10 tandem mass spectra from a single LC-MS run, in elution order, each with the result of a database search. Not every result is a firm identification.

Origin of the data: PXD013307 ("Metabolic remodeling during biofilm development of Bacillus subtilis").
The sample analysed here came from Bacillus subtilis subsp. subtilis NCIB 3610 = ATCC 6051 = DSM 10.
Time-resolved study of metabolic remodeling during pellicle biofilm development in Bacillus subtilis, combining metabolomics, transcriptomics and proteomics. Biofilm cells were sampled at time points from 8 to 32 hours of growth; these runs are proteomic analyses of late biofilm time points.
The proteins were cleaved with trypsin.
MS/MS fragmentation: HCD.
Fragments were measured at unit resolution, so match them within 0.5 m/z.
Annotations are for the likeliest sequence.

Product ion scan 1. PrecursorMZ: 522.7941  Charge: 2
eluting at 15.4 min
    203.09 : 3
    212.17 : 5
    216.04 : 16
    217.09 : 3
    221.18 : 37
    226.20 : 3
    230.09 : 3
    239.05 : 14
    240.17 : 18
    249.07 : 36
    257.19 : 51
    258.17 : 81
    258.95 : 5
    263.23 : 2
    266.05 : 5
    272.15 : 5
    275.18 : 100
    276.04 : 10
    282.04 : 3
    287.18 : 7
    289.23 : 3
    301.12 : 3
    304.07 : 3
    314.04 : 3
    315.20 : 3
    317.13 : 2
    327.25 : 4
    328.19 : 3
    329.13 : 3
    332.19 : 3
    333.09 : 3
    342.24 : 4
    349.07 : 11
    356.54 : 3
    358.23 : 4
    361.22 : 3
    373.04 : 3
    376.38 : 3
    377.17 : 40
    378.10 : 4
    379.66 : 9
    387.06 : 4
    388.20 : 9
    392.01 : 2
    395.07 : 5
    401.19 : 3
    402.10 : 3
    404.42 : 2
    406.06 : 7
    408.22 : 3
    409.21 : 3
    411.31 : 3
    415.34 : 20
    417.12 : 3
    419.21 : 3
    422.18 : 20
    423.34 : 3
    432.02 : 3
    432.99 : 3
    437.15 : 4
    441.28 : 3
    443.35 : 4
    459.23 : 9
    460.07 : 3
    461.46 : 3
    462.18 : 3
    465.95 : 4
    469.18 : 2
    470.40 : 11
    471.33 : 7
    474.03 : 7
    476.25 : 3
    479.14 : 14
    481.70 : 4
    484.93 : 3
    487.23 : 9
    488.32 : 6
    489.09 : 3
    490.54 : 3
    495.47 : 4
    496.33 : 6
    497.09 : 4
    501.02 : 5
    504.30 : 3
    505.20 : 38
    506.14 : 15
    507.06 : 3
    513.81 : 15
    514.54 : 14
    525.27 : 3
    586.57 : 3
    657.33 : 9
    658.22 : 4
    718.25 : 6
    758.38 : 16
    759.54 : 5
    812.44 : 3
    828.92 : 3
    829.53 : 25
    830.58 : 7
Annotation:
216.04 b2
287.18 b3
379.66 y6^2
388.20 y3
415.34 y7^2
459.23 b5
460.07 b5 iso1
470.40 y8-H2O^2
479.14 y8^2
513.81 prec-H2O^2
657.33 y5 or b6
758.38 y6
759.54 y6 iso1
812.44 y7-NH3
829.53 y7
830.58 y7 iso1
Proposed sequence: SQATAK[Butyryl]VNR
How sure: 60%
Observed mass: 1043.574 Da

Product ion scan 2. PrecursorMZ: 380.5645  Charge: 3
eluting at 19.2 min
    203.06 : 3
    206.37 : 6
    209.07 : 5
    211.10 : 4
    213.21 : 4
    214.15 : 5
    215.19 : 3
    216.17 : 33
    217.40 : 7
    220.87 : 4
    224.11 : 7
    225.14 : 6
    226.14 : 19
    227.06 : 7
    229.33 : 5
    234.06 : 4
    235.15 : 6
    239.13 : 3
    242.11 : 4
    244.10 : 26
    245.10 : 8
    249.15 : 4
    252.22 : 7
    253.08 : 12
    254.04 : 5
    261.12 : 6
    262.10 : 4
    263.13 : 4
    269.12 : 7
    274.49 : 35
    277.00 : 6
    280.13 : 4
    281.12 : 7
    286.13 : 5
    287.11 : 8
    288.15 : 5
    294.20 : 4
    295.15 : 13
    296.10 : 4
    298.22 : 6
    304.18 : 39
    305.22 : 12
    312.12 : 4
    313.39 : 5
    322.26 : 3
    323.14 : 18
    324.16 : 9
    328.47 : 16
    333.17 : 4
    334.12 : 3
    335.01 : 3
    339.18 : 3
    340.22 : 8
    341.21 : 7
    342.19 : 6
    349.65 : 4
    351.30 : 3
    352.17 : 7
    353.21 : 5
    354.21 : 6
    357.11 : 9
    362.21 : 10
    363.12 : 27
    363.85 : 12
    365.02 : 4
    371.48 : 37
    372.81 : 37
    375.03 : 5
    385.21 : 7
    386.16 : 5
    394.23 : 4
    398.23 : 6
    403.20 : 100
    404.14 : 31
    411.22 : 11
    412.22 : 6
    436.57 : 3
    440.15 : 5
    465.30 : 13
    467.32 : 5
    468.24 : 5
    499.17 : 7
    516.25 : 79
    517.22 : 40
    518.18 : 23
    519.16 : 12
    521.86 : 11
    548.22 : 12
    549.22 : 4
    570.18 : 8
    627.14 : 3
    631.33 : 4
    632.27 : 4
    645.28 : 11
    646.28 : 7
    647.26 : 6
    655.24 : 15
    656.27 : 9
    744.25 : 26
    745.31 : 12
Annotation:
211.10 b2
244.10 b7^3
372.81 y6^2
411.22 y3
465.30 y8^2
521.86 y9^2
548.22 y4
549.22 y4 iso1
744.25 y6
745.31 y6 iso1
Proposed sequence: PIGKPVHHVR
How sure: 85%
Formula: C52H86N18O11 | Protein: Plipastatin synthase subunit D (ppsD, P94459) | Position in protein: 1811-1820 | Observed mass: 1138.672 Da

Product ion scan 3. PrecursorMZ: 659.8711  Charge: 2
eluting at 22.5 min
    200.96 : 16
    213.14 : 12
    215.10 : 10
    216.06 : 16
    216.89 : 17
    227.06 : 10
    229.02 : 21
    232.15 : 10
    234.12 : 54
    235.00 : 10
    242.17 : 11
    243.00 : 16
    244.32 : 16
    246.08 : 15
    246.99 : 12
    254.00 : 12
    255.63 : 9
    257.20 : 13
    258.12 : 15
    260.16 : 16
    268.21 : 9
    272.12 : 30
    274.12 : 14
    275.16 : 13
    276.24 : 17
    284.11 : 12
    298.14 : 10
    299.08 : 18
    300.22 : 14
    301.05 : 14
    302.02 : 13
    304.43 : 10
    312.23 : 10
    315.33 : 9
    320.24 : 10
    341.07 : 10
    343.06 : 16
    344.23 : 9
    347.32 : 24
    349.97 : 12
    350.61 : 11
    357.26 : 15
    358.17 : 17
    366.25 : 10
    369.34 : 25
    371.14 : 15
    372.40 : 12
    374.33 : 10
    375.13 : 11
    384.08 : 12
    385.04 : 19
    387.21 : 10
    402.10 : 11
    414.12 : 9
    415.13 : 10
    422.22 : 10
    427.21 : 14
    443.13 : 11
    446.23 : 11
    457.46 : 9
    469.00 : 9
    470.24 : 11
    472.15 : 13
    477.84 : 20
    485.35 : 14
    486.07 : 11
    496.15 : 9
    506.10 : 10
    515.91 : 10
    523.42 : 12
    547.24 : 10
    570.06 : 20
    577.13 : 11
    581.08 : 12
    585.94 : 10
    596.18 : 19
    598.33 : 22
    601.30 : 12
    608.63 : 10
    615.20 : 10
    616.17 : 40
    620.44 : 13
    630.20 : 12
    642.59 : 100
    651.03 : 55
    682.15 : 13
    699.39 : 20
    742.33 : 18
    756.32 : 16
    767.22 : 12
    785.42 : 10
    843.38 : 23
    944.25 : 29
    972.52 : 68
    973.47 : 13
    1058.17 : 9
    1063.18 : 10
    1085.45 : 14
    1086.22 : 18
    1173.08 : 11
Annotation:
234.12 y2
347.32 y3
366.25 b4-H2O
485.35 b5
598.33 b6
620.44 y6
651.03 prec-H2O^2
699.39 b7
756.32 b8
843.38 b9
972.52 b10
973.47 b10 iso1
Proposed sequence: RVAGTITGSEISK
How sure: 99%
Formula: C55H99N17O20 | Protein: Glutamate synthase [NADPH] large chain (gltA, P39812) | Position in protein: 1251-1263 | Observed mass: 1317.728 Da

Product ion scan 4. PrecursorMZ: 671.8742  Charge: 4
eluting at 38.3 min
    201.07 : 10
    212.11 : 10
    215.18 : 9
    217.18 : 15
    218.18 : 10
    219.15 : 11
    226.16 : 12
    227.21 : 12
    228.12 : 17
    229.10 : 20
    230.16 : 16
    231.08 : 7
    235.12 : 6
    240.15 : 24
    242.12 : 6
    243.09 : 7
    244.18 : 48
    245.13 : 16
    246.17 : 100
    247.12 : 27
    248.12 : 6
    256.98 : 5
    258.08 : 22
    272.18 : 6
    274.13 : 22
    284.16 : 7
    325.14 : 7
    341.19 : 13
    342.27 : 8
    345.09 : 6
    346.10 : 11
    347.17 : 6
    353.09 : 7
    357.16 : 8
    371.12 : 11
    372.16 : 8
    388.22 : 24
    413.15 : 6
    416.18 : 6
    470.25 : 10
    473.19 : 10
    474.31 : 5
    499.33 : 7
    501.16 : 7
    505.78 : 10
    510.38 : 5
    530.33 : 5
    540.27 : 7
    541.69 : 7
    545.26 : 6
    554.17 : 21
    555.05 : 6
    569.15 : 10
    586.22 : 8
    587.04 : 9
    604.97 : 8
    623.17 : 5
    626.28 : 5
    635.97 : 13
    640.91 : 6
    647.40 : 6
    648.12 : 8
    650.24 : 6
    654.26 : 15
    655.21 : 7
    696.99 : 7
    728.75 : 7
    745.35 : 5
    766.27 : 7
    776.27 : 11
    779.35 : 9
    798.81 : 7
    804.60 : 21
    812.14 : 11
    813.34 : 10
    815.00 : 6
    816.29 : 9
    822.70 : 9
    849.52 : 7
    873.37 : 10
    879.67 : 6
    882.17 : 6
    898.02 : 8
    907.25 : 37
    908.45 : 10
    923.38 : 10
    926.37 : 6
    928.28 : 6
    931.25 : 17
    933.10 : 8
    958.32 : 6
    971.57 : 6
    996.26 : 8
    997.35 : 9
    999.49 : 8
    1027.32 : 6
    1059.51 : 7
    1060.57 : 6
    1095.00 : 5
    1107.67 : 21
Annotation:
226.16 y2-H2O
244.18 y2
246.17 a2
274.13 b2
371.12 b3-NH3
388.22 b3
473.19 y4
501.16 b4
587.04 y10^2
907.25 y17^2
1059.51 y9
Proposed sequence: C[Carbamidomethyl]LNLLEKPNGGTITIKDTEITKPK picked at isotope +1
How sure: 70%
Could also be: C[Carbamidomethyl]LNLLEKPN[Deamidated]GGTITIKDTEITKPK, 30%
Deamidation and a 13C precursor both add about 1 Da.
Protein: Arginine transport ATP-binding protein ArtM (artM, P54537) | Position in protein: 46-69 | Observed mass: 2683.468 Da (M+1 peak)

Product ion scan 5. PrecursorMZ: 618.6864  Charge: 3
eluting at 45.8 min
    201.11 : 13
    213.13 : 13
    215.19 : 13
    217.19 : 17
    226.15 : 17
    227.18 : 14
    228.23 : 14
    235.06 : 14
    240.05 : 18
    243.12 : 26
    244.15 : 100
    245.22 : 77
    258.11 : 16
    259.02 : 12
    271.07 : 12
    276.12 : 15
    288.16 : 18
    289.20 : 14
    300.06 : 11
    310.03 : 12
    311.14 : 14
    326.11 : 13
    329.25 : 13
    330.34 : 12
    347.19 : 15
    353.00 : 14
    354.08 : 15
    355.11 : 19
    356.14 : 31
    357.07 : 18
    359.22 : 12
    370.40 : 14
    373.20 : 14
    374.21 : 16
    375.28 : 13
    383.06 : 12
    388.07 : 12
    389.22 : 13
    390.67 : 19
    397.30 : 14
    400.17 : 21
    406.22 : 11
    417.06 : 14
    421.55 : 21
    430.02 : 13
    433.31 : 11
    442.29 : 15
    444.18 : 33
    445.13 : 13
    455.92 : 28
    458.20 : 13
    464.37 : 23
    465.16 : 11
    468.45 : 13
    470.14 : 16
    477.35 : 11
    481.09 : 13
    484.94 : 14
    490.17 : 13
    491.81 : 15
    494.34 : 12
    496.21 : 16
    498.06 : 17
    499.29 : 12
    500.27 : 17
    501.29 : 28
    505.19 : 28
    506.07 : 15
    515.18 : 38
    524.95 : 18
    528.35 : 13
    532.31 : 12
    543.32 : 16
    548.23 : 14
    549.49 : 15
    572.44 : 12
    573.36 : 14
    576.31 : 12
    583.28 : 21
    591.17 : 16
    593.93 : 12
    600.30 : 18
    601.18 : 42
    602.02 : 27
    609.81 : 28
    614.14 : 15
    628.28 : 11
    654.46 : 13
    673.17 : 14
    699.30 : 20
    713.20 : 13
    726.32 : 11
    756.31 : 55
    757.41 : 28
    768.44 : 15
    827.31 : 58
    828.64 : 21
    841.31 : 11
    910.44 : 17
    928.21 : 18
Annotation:
271.07 y2-NH3
288.16 y2
444.18 y4
445.13 y4 iso1
515.18 y5
628.28 y6
699.30 y7
756.31 y8
757.41 y8 iso1
827.31 y9
841.31 b8
Proposed sequence: VSAK[Butyryl]SSPNSVAGALAGVLR
How sure: 75%
Observed mass: 1853.037 Da

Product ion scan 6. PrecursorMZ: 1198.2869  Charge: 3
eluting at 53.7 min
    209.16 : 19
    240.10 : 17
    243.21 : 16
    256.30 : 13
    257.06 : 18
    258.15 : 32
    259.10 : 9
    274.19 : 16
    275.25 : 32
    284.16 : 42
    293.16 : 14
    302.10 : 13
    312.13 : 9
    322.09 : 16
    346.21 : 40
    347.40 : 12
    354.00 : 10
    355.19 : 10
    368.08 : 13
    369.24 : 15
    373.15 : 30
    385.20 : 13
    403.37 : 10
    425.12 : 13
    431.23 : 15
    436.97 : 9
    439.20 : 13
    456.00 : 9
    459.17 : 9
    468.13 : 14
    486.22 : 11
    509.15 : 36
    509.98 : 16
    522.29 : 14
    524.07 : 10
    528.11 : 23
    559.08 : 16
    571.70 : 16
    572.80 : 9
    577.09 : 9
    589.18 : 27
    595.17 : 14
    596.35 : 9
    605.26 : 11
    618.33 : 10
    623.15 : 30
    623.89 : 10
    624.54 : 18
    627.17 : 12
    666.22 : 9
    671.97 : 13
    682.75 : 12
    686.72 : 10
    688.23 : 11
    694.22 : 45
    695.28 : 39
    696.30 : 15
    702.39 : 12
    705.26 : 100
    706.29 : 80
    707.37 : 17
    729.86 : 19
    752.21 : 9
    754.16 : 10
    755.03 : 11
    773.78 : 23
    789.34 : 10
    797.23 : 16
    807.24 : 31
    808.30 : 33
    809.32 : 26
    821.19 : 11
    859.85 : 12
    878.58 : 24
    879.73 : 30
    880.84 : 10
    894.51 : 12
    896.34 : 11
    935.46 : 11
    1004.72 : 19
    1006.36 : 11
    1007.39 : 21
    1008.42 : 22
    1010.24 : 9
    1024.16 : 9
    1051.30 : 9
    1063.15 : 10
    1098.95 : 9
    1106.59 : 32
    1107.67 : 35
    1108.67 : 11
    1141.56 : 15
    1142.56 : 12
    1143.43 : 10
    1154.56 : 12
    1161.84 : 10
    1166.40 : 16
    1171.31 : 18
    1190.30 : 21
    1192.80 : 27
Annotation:
257.06 y2-H2O
275.25 y2
302.10 b3
312.13 b6^2
346.21 y3
373.15 b4
468.13 b5-H2O
486.22 b5
509.15 y4
509.98 y4 iso1
605.26 b6-H2O
623.15 b6
694.22 b7
705.26 y6
789.34 b8-H2O
807.24 b8
1007.39 b10
1106.59 b11
1141.56 y10
1142.56 y10 iso1
1161.84 b23^2
Proposed sequence: TTVALHAIAEVQEKGGQAAFIDAEHALDPVYAQK picked at isotope +1
How sure: 60%
Could also be: TTVALHAIAEVQ[Deamidated]EKGGQAAFIDAEHALDPVYAQK, 15%; TTVALHAIAEVQEKGGQ[Deamidated]AAFIDAEHALDPVYAQK, 5%
Protein: Protein RecA (recA, A0A7S9GFK7) | Position in protein: 50-83 | Observed mass: 3591.839 Da (M+1 peak)

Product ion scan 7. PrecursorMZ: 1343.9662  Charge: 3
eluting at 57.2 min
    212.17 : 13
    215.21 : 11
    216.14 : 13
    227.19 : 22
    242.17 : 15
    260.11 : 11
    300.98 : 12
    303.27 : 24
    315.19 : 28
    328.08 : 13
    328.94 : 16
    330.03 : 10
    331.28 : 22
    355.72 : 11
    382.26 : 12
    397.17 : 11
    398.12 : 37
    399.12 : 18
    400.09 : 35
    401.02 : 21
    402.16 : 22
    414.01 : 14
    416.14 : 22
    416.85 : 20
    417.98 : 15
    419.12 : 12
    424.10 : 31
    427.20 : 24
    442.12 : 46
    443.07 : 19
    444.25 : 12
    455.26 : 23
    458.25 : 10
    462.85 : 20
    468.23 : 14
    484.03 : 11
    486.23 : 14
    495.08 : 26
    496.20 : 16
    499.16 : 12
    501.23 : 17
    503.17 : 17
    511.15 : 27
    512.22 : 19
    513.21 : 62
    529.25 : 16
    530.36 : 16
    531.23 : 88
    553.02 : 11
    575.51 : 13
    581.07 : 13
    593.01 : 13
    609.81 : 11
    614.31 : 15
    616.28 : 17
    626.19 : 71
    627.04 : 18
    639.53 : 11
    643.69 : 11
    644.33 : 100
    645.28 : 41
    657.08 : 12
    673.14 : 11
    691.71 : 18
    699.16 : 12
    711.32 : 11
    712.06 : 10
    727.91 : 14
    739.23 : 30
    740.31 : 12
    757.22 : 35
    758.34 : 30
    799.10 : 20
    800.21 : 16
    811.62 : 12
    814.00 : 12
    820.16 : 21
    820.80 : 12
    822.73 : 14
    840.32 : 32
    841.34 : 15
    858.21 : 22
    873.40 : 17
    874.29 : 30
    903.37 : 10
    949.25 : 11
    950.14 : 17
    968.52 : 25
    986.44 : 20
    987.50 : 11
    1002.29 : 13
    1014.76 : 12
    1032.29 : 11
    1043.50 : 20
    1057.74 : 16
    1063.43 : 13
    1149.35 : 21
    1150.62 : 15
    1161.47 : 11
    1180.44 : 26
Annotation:
260.11 b3
303.27 y2
400.09 b5-H2O
402.16 y3
513.21 b6-H2O or y4-H2O
531.23 y4 or b6
626.19 b7-H2O or y10^2
644.33 b7
645.28 b7 iso1
739.23 b8-H2O
740.31 b8-H2O iso1
757.22 b8
820.16 y6
840.32 b9-H2O
841.34 b9-H2O iso1
949.25 y7
986.44 b10
987.50 b10 iso1
1149.35 y9
Proposed sequence: DSGASLLLTQPGC[Carbamidomethyl]SAPNFSGETLEVDMTSLEC[Carbamidomethyl]EEVKR picked at isotope +2
How sure: 85%
Formula: C167H271N45O64S3 | Protein: Plipastatin synthase subunit C (ppsC, P39847) | Position in protein: 559-595 | Observed mass: 4028.877 Da (M+2 peak)

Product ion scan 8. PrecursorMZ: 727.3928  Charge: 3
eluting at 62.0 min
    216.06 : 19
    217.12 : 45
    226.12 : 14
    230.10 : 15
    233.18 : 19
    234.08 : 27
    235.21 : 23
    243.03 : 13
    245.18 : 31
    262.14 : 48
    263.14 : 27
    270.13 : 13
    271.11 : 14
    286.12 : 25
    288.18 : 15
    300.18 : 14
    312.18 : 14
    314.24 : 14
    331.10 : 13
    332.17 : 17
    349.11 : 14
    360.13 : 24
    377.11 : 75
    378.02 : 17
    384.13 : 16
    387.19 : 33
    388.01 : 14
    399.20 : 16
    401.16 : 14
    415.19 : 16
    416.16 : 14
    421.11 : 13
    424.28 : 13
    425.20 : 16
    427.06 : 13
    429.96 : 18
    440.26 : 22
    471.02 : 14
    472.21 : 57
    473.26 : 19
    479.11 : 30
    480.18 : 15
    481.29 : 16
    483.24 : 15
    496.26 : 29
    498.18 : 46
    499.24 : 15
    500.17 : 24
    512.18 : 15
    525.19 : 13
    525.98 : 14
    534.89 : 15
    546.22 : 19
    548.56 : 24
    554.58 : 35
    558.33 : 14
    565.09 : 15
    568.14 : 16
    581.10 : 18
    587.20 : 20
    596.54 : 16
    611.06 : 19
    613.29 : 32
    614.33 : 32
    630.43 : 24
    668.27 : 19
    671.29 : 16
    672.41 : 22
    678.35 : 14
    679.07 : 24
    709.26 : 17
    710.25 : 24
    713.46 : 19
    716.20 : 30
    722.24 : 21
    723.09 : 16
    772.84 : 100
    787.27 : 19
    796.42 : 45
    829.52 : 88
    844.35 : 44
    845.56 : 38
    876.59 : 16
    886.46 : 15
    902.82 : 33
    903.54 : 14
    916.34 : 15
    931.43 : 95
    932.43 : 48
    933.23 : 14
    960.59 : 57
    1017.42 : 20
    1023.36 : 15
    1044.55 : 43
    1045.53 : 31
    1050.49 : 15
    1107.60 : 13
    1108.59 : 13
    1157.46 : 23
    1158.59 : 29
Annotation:
234.08 a2
262.14 b2
270.13 y2-H2O
271.11 y2-NH3
288.18 y2
349.11 a3
377.11 b3
378.02 b3 iso1
401.16 y3
472.21 y4
473.26 y4 iso1
512.18 b8^2
678.35 y12^2 or y18^3
710.25 a6
772.84 y14^2
844.35 y8
902.82 y16^2
931.43 y9
932.43 y9 iso1
1044.55 y10
1045.53 y10 iso1
Proposed sequence: FNDFITSK[Butyryl]LLSGAEDALLR
How sure: 85%
Formula: C99H158N24O31 | Protein: 6,7-dimethyl-8-ribityllumazine synthase (ribH, P11998) | Position in protein: 22-40 | Observed mass: 2179.157 Da

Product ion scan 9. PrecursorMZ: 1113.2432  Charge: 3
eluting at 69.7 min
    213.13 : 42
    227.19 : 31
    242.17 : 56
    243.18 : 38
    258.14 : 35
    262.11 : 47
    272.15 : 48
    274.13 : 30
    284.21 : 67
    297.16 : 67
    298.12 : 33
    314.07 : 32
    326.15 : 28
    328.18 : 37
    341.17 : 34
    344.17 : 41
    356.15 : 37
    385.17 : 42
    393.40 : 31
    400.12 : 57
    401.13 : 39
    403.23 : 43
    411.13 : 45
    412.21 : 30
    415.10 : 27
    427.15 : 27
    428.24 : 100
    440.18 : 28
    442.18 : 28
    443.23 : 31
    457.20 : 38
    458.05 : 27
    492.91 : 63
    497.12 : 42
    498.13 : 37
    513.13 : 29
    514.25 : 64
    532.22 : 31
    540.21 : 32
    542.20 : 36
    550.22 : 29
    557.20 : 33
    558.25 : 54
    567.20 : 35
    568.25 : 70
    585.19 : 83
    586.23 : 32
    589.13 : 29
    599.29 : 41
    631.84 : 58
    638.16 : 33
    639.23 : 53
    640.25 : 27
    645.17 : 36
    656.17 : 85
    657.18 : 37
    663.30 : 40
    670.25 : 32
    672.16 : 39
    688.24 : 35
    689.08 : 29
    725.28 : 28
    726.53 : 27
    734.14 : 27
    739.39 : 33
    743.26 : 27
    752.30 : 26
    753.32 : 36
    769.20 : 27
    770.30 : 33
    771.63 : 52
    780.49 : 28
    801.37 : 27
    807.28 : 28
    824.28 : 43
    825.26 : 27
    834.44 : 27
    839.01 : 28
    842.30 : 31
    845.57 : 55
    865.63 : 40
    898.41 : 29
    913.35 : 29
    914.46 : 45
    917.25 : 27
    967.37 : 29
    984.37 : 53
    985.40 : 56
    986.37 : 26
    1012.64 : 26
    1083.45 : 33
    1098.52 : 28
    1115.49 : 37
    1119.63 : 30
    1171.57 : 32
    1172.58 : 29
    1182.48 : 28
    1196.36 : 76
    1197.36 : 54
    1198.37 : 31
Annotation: -
Proposed sequence: no confident match
Observed mass: 3336.708 Da

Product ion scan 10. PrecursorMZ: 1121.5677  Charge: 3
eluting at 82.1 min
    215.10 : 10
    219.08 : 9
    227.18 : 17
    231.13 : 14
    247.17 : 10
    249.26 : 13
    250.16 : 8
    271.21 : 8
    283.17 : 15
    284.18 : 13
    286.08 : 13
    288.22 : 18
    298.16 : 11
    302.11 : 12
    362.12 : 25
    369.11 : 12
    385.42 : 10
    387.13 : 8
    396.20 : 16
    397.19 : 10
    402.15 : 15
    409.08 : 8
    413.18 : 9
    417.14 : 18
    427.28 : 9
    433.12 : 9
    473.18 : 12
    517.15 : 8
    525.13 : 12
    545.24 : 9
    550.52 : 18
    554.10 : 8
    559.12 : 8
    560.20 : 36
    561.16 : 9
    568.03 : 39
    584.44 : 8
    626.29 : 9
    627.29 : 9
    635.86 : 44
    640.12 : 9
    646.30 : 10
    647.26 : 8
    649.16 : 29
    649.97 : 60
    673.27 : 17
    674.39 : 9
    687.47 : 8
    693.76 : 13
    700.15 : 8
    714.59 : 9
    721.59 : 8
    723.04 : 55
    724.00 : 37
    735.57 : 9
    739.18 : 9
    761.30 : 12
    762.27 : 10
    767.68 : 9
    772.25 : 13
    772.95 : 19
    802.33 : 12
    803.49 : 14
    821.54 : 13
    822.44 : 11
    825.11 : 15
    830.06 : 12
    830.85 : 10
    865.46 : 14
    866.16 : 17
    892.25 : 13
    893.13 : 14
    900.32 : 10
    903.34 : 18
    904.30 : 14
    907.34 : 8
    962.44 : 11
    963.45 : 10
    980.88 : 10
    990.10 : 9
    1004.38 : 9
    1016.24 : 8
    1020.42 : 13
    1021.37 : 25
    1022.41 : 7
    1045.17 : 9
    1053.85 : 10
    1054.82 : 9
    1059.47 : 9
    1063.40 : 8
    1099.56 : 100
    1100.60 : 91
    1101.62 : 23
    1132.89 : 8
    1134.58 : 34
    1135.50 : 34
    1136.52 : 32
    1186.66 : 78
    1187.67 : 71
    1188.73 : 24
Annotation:
271.21 y2-NH3
288.22 y2
402.15 y3
473.18 y4
560.20 y5
561.16 y5 iso1
568.03 b10^2
723.04 b12^2
802.33 y7
830.06 b14^2
865.46 b15^2
1020.42 b9
1099.56 y10
1134.58 b10
1186.66 y11
1187.67 y11 iso1
Proposed sequence: AVLLIHDM[Oxidation]Q[Ammonia-loss]NYFVDAFTAGASPVTELSANIR
How sure: 45%
Could also be: AVLLIHDM[Oxidation]QN[Ammonia-loss]YFVDAFTAGASPVTELSANIR, 25%
Same sequence; the site is what is uncertain.
Observed mass: 3361.681 Da